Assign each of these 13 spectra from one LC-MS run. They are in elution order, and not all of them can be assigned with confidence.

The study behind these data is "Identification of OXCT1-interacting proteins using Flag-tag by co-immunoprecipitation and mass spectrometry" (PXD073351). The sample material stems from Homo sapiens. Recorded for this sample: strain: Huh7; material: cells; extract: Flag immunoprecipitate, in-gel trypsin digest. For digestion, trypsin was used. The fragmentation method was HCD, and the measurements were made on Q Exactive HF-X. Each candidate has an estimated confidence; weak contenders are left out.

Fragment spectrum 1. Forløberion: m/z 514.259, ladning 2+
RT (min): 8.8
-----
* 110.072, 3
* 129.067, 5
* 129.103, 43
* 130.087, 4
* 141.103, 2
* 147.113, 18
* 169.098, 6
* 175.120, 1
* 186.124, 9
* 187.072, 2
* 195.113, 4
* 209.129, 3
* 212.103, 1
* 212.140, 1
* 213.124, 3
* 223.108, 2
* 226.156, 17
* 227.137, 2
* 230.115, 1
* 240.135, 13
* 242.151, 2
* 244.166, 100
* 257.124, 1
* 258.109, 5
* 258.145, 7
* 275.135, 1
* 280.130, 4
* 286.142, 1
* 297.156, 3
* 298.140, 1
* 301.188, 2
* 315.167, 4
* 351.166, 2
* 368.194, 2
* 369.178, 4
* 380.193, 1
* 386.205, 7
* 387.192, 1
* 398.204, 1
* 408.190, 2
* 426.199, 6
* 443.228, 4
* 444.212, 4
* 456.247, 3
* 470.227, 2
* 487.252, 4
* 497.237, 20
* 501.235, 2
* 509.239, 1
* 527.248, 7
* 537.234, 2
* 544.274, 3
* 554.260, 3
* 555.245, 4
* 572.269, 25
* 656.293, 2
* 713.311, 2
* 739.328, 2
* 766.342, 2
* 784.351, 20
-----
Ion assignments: b2 129.067; y1-H2O 129.103; y1-NH3 130.087; y1 147.113; internal GE 187.072; y2-H2O 226.156; y2-NH3 227.137; a3 230.115; internal EK-H2O 240.135; y2 244.166; b3 258.109; internal EK 258.145; internal KE[Carbamidomethyl]-H2O 297.156; internal KE[Carbamidomethyl] 315.167; b4-H2O 368.194; b4-NH3 369.178; b4 386.205; internal EKE[Carbamidomethyl]-H2O 426.199; internal EKE[Carbamidomethyl] 444.212; y4 456.247; y8-NH3++ 470.227; internal GEKE[Carbamidomethyl] 501.235; internal KE[Carbamidomethyl]PD 527.248; a5 544.274; b5-H2O 554.260; b5-NH3 555.245; b5 572.269; b7-H2O 766.342; b7 784.351
Likeliest peptide: AGEKE[Carbamidomethyl]PDPK
Probability correct: 40%
Runners-up: AGEK[Carbamidomethyl]EPDPK (35%); another sequence or form (25%)

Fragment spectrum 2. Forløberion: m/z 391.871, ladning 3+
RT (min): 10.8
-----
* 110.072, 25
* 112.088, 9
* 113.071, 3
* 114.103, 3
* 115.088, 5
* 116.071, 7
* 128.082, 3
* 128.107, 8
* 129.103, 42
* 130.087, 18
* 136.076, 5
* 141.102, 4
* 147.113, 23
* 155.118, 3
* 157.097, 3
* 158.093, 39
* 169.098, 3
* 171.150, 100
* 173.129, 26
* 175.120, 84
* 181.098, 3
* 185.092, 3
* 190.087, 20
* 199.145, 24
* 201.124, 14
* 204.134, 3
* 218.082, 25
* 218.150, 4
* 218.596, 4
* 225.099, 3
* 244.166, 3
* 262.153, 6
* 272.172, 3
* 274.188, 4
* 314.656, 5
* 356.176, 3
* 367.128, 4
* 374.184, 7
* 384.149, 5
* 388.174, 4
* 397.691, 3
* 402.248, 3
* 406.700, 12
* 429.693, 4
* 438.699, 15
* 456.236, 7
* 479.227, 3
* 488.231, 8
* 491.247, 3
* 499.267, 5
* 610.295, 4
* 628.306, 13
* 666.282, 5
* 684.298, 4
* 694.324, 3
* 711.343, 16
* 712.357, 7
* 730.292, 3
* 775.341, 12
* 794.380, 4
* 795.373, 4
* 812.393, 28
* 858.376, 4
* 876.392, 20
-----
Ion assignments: -
Likeliest peptide: unassigned

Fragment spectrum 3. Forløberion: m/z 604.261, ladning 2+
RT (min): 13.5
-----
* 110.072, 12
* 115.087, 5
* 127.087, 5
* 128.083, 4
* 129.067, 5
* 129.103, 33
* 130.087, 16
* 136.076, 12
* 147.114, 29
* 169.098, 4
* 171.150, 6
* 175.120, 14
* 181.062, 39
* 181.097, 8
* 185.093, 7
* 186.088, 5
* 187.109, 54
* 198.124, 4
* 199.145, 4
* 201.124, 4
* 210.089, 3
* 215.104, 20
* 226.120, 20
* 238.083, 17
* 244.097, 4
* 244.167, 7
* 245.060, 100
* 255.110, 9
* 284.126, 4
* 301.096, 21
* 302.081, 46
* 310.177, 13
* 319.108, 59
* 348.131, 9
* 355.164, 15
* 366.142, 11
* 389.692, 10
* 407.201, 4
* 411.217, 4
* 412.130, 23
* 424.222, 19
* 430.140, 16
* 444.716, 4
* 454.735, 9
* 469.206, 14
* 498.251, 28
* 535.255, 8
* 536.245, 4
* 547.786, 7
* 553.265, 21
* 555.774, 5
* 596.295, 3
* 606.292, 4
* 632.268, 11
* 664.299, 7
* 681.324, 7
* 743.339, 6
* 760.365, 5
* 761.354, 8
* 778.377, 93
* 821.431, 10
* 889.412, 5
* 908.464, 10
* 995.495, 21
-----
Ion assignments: y1-H2O 129.103; y1-NH3 130.087; imm Y 136.076; y1 147.114; b2-CH4SO 181.062; internal GQ 186.088; internal QP-CO 198.124; internal QP 226.120; b3-CH4SO 238.083; b2 245.060; b3 302.081; y2 310.177; internal PQE 355.164; b4-CH4SO 366.142; y6++ 389.692; b4-H2O 412.130; y3 424.222; b4 430.140; y7-H2O++ 444.716; internal PQEN 469.206; y4-H2O 535.255; y4 553.265; internal PQENY 632.268; y5-NH3 664.299; y5 681.324; y6-H2O 760.365; y6-NH3 761.354; y6 778.377; y7-NH3 889.412
Likeliest peptide: M[Oxidation]N[Ammonia-loss]GQPQENYK
Probability correct: 55%
Runners-up: M[Oxidation]NGQ[Ammonia-loss]PQENYK (20%); another sequence or form (25%)

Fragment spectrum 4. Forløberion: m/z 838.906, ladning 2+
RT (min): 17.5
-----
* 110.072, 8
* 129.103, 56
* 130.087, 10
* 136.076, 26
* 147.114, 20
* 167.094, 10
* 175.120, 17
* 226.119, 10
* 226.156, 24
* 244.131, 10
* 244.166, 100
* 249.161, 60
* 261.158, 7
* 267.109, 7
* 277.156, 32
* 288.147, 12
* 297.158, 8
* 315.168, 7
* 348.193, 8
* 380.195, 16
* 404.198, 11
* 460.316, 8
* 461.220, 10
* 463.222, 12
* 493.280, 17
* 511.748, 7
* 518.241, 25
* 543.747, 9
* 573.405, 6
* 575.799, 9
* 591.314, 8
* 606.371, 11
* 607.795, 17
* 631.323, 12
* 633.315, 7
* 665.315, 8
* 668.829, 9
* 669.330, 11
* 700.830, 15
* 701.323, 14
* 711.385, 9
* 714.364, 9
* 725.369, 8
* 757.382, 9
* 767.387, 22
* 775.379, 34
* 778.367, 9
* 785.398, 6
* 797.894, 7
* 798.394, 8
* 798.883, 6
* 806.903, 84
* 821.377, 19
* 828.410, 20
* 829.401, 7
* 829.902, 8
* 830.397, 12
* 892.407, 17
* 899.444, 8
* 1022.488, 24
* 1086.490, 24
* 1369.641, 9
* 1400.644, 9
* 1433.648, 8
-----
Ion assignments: imm H 110.072; y1-H2O 129.103; y1-NH3 130.087; imm Y 136.076; y1 147.114; y2-H2O 226.156; internal DK 244.131; y2 244.166; a2 249.161; b2 277.156; internal ADK 315.168; b3 348.193; y3 404.198; y4 461.220; b4 463.222; y9-CH4SO++ 511.748; y5 518.241; y9++ 543.747; y10-CH4SO++ 575.799; b5 591.314; y10++ 607.795; y6 631.323; y11++ 665.315; y12-CH4SO++ 668.829; y12-CH4SO++ M+1 669.330; y12++ 700.830; y7-CH4SO 714.364; b6-H2O 767.387; y7 778.367; b6 785.398; prec-CH4SO++ 806.903; y8-CH4SO 828.410; prec-H2O++ 829.902; prec-NH3++ 830.397; y8 892.407; b7 899.444; y9-CH4SO 1022.488; y9 1086.490; b12-CH4SO 1369.641; y12 1400.644; b12 1433.648
Likeliest peptide: YIADKH[Carbamidomethyl]NM[Oxidation]LGGC[Carbamidomethyl]PK
Probability correct: 75%
Runners-up: another sequence or form (25%)

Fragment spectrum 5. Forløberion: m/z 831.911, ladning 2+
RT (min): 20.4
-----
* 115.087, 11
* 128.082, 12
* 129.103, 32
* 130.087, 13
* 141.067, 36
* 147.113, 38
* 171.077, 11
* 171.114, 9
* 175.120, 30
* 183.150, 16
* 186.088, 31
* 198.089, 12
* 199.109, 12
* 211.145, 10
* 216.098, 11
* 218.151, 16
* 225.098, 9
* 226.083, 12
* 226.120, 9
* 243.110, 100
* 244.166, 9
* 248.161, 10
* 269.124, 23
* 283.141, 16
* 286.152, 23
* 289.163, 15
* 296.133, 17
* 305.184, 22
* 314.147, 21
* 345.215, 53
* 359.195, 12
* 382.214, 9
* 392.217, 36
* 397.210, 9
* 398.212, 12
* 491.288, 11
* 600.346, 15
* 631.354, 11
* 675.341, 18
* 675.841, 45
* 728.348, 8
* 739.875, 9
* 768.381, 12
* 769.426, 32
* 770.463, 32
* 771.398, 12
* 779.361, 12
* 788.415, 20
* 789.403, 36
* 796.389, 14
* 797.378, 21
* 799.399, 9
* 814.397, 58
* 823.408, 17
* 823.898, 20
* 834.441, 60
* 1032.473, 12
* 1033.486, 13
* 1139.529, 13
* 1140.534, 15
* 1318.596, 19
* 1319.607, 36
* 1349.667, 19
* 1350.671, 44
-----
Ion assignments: y1-H2O 129.103; y1-NH3 130.087; y1 147.113; b2 186.088; b3-H2O 225.098; b3-NH3 226.083; internal GAP 226.120; b3 243.110; y2 248.161; internal ANP 283.141; a4 286.152; b4-H2O 296.133; b4 314.147; y3 345.215; y13++ 675.341; b9-NH3 779.361; b9 796.389; b11 1032.473; y11 1139.529; y11 M+1 1140.534; b14 1318.596; y13 1349.667
Likeliest peptide: ANGAPISQGVDTANPTK with a sodium ion in place of a proton (+21.982 Da); the site is not settled
Probability correct: 90%

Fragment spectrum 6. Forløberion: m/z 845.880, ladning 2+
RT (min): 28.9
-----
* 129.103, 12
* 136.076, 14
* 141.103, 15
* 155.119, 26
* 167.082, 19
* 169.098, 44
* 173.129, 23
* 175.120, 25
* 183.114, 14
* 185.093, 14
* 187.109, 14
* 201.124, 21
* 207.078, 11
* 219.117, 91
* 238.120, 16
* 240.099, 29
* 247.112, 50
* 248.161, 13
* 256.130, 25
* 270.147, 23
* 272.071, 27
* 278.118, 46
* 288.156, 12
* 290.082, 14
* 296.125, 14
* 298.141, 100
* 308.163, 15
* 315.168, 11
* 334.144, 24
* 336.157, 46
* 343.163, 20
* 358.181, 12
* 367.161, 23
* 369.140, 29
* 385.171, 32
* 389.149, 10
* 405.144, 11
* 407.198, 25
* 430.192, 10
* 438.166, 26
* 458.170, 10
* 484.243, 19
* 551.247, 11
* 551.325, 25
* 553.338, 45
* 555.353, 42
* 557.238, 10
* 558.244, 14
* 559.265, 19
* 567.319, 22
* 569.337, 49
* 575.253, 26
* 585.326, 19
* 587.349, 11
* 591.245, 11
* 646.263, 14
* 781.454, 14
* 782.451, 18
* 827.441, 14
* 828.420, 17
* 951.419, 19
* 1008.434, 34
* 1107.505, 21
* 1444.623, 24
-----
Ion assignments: imm Y 136.076; y1 175.120; b2-CH4SO 183.114; a2 219.117; b2 247.112; b3-CH4SO 270.147; b3 334.144; y7 951.419; y8 1008.434; y9 1107.505; y12 1444.623
Likeliest peptide: M[Oxidation]VSSYVGE[Carbamidomethyl]NAEFER
Probability correct: 15%
Runners-up: M[Oxidation]VSSYVGENAEFE[Carbamidomethyl]R (10%); M[Oxidation]VSSYVGENAE[Carbamidomethyl]FER (10%); another sequence or form (65%)

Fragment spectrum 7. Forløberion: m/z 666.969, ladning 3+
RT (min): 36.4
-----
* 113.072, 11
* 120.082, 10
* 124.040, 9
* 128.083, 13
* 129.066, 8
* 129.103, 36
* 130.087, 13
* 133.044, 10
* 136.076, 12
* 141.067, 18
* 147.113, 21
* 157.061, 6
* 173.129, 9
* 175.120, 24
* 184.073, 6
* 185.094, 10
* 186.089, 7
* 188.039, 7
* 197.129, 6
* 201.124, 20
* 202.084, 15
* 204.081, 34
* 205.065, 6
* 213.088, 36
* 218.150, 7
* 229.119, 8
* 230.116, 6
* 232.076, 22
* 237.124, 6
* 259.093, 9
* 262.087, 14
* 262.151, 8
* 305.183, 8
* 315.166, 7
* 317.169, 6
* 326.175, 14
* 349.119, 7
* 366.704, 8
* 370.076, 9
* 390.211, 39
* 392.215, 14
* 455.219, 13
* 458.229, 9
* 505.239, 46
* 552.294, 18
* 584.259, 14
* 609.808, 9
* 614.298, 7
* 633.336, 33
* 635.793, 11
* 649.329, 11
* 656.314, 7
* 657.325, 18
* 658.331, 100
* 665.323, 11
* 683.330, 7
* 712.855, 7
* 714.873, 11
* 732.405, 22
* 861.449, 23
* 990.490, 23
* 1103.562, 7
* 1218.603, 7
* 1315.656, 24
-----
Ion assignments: internal SL-CO 173.129; y1 175.120; internal NS-H2O 184.073; internal PD-CO 185.094; internal SL 201.124; internal NS 202.084; internal PD 213.088; internal DI 229.119; internal EE 259.093; internal M[Oxidation]N 262.087; y2 262.151; internal NSL 315.166; y5++ 317.169; internal LPD 326.175; internal M[Oxidation]NS 349.119; y6++ 366.704; b3 370.076; y3 390.211; internal PDIE 455.219; y4 505.239; y9++ 552.294; internal PDIEE 584.259; y10++ 609.808; y5 633.336; y11-H2O++ 649.329; y11++ 658.331; internal PDIEEV 683.330; y12++ 714.873; y6 732.405; y7 861.449; y8 990.490; y10 1218.603; y11 1315.656
Likeliest peptide: C[Trioxidation]AM[Oxidation]NSLPDIEEVKDQSR
Probability correct: 85%
Runners-up: another sequence or form (15%)

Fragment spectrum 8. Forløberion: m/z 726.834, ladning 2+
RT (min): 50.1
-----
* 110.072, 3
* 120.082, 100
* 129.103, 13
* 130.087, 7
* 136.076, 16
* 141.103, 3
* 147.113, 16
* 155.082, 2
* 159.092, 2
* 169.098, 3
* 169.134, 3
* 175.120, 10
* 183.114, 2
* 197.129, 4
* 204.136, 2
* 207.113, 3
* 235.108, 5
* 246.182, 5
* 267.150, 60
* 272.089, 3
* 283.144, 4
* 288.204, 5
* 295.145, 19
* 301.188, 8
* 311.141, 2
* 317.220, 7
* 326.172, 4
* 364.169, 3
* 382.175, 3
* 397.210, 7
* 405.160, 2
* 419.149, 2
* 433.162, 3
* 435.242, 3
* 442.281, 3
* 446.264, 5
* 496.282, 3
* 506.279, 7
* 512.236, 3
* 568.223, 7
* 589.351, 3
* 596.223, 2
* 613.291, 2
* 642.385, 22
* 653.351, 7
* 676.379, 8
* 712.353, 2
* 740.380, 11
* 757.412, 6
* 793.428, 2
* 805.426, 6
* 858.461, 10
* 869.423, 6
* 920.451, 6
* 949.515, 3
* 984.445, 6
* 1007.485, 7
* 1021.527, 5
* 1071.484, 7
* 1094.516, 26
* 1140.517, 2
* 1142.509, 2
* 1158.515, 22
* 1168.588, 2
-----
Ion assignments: imm F 120.082; y1 175.120; internal FS-CO 207.113; internal FS 235.108; a2 267.150; y2 288.204; b2 295.145; b3-H2O 364.169; b3 382.175; y3 435.242; y4-CH4SO 442.281; y4 506.279; y5-CH4SO 589.351; y5 653.351; y6-CH4SO 676.379; y6 740.380; y7-CH4SO 805.426; y7 869.423; y8-CH4SO 920.451; y8 984.445; y9-CH4SO 1007.485; y9 1071.484; y10-CH4SO 1094.516; y10 1158.515
Likeliest peptide: FFSSDESFAM[Oxidation]IR
Probability correct: 99%

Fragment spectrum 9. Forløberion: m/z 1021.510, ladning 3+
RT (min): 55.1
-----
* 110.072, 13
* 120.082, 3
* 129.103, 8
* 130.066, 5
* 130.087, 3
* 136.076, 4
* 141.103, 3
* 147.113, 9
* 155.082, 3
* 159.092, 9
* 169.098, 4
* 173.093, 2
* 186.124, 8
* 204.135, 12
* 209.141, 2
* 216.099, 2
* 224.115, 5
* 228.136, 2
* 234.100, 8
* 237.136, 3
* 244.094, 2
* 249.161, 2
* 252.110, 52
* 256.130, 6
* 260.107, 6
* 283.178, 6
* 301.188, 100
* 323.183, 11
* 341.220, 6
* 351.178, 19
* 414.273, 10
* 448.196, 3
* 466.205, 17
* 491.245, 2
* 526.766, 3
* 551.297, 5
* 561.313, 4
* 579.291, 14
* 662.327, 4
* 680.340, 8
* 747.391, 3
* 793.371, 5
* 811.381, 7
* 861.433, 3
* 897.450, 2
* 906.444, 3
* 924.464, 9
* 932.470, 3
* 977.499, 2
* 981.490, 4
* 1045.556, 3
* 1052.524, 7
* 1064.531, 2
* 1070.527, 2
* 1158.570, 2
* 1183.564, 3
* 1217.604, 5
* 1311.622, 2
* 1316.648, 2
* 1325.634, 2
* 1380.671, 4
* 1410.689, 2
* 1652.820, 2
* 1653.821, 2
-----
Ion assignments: imm H 110.072; y1-H2O 129.103; y1-NH3 130.087; imm Y 136.076; y1 147.113; internal PG 155.082; imm W 159.092; y2-H2O 186.124; y2 204.135; internal HV-CO 209.141; a3 224.115; internal QV 228.136; b3-H2O 234.100; internal HV 237.136; b3 252.110; internal MQ 260.107; y3-H2O 283.178; y3 301.188; a4 323.183; b4 351.178; y4 414.273; b5-H2O 448.196; b5 466.205; b10++ 491.245; b11++ 526.766; a6 551.297; y5 561.313; b6 579.291; b7-H2O 662.327; b7 680.340; y6 747.391; b8-H2O 793.371; b8 811.381; y7 861.433; b9 924.464; y8 932.470; b10 981.490; y9 1045.556; b11 1052.524; b22++ 1158.570; b12 1183.564; y11 1217.604; b13 1311.622; y12 1380.671; b14 1410.689; y14 1652.820; y14 M+1 1653.821
Likeliest peptide: GGHVDLTMLGAMQVSK[Carbamidomethyl]YGDLANWM[Oxidation]IPGK
Probability correct: 65%
Runners-up: GGHVDLTMLGAMQVSK[Carbamidomethyl]YGDLANW[Oxidation]MIPGK (10%); another sequence or form (25%)

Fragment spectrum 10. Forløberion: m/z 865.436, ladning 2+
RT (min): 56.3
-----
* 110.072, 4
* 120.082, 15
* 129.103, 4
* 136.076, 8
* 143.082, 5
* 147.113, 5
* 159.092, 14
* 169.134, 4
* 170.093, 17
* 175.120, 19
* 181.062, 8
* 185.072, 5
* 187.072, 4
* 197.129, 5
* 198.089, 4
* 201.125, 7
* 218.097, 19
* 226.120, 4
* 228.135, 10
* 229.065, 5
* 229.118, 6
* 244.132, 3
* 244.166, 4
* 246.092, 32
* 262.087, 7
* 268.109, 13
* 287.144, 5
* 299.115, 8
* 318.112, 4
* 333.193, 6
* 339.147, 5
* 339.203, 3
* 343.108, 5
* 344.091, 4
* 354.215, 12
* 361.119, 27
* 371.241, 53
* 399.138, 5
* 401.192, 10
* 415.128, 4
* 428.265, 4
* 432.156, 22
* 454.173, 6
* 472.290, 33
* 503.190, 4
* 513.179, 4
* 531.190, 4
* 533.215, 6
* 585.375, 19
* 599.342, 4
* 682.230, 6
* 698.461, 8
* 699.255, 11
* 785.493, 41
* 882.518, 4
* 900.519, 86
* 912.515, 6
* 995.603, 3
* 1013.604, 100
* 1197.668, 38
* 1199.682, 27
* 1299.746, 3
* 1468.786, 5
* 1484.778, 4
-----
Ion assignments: imm W 159.092; internal PV-CO 169.134; y1 175.120; internal PV 197.129; b2-CH4SO 198.089; internal SL 201.125; internal LD 229.118; b2 262.087; y3-NH3 354.215; y3 371.241; y4 472.290; b5-H2O 513.179; b5 531.190; y5 585.375; y6 698.461; b6-H2O 699.255; y7 785.493; y8 900.519; y9-H2O 995.603; y9 1013.604; y10 1199.682; y13 1468.786
Likeliest peptide: NM[Oxidation]D[Dehydrated]ATWLDSLLTPVR
Probability correct: 50%
Runners-up: NM[Oxidation]DAT[Dehydrated]WLDSLLTPVR (40%)

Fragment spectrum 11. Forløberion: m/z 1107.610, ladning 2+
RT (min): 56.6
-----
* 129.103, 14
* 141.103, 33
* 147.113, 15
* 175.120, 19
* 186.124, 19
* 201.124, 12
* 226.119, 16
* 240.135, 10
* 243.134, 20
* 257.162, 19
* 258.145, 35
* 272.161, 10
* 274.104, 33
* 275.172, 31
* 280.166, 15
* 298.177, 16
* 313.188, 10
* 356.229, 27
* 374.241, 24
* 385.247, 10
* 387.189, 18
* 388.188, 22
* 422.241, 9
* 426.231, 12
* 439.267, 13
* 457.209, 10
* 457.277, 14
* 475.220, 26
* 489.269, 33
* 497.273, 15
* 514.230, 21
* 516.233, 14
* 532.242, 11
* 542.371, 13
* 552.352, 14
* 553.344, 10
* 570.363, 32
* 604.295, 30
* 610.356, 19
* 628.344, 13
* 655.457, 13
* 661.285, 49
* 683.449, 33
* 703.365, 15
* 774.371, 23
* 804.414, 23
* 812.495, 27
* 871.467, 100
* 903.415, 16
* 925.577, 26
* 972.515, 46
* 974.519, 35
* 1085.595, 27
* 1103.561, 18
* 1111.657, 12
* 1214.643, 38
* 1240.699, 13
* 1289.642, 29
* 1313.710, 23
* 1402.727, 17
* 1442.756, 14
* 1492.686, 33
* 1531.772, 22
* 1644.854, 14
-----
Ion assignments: y1-H2O 129.103; y1 147.113; b1 186.124; internal TV 201.124; b2-NH3 226.119; internal IE 243.134; y2-H2O 257.162; y2-NH3 258.145; internal GLT 272.161; y2 275.172; b3 356.229; y3 374.241; internal GLTL 385.247; b4-H2O 439.267; b4 457.277; y4 489.269; a5 542.371; b5-H2O 552.352; b5 570.363; y5 604.295; a6 655.457; b6 683.449; y6 703.365; y7 804.414; b7 812.495; b8 925.577; y9 974.519; y10 1103.561; b9 1111.657; b10 1240.699; y11 1289.642; y12 1402.727; y13 1531.772; y14 1644.854
Likeliest peptide: [Carbamidomethyl]-KGLTLIELWEGLTVDDVQK
Probability correct: 55%
Runners-up: K[Carbamidomethyl]GLTLIELWEGLTVDDVQK (20%); another sequence or form (25%)

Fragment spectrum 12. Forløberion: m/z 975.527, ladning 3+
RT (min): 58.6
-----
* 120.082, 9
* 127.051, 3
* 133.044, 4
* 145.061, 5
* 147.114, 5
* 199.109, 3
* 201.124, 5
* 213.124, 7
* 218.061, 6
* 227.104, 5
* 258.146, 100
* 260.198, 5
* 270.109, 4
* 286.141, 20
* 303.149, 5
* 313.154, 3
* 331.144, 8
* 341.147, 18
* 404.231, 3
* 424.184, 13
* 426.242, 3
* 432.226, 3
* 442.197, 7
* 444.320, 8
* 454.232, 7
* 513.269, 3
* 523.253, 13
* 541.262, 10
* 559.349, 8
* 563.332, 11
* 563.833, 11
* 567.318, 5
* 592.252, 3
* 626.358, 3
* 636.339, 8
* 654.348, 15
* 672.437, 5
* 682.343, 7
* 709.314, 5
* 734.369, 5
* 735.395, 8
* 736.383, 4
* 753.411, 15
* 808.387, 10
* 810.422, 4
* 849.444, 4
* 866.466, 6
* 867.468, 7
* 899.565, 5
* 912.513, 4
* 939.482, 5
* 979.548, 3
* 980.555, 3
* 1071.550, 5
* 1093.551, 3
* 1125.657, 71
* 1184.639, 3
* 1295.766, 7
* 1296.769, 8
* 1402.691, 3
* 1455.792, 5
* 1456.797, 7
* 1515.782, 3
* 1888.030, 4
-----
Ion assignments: imm F 120.082; imm C(cam) 133.044; a1 145.061; y1 147.114; internal PE-CO 199.109; internal TV 201.124; internal C[Carbamidomethyl]G 218.061; internal PE 227.104; a2 258.146; y2 260.198; internal PDG 270.109; b2 286.141; internal GLC[Carbamidomethyl] 331.144; internal PEN 341.147; internal PDGAT 442.197; y4 444.320; internal IPEN 454.232; internal PDGATV 541.262; y5 559.349; y10++ 563.332; y10++ M+1 563.833; internal PENLI 567.318; y6 672.437; internal PENLID 682.343; b7-H2O 709.314; b8-H2O 808.387; y8 899.565; b9 939.482; y10 1125.657; y12 1295.766; y12 M+1 1296.769; y13 1455.792; y13 M+1 1456.797
Likeliest peptide: [Carbamidomethyl]-DIPDGATVLVGGFGLC[Carbamidomethyl]GIPENLIDALLK
Probability correct: 30%
Runners-up: D[Carbamidomethyl]IPDGATVLVGGFGLC[Carbamidomethyl]GIPENLIDALLK (5%); another sequence or form (65%)

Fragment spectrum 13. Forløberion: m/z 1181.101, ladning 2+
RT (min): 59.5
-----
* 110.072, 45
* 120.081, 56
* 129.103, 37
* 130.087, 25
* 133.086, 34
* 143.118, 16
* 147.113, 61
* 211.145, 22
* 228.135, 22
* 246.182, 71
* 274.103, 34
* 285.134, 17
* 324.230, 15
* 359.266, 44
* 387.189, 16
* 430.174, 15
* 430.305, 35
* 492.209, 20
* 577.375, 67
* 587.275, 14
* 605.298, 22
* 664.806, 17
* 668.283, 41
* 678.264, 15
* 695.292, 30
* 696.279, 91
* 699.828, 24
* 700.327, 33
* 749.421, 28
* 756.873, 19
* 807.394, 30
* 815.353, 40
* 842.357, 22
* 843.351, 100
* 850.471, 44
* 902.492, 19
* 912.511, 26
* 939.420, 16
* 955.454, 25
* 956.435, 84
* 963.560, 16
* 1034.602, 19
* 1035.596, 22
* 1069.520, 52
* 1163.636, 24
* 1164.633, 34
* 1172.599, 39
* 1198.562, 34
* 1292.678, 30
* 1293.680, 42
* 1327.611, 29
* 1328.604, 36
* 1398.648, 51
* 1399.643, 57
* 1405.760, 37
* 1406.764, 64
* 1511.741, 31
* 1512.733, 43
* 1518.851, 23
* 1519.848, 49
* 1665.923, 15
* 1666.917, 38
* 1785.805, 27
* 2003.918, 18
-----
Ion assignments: imm H 110.072; imm F 120.081; y1-H2O 129.103; y1-NH3 130.087; y1 147.113; y2 246.182; internal TGD 274.103; internal HF 285.134; y3 359.266; internal ITGD 387.189; b4-H2O 430.174; y4 430.305; y5 577.375; a6 668.283; b6-H2O 678.264; b6 696.279; b12++ 699.828; b12++ M+1 700.327; y7 749.421; a7 815.353; b7 843.351; y8 850.471; b8-NH3 939.420; b8 956.435; y9 963.560; y10 1034.602; b9 1069.520; y11 1163.636; y11 M+1 1164.633; prec-NH3++ 1172.599; b10 1198.562; y12 1292.678; y12 M+1 1293.680; b11 1327.611; b11 M+1 1328.604; b12 1398.648; b12 M+1 1399.643; y13 1405.760; b13 1511.741; b13 M+1 1512.733; y14 1518.851; y15 1665.923
Likeliest peptide: EFNGQ[Ammonia-loss]HFILEEAITGDFALVK
Probability correct: 60%
Runners-up: EFN[Ammonia-loss]GQHFILEEAITGDFALVK (10%); another sequence or form (30%)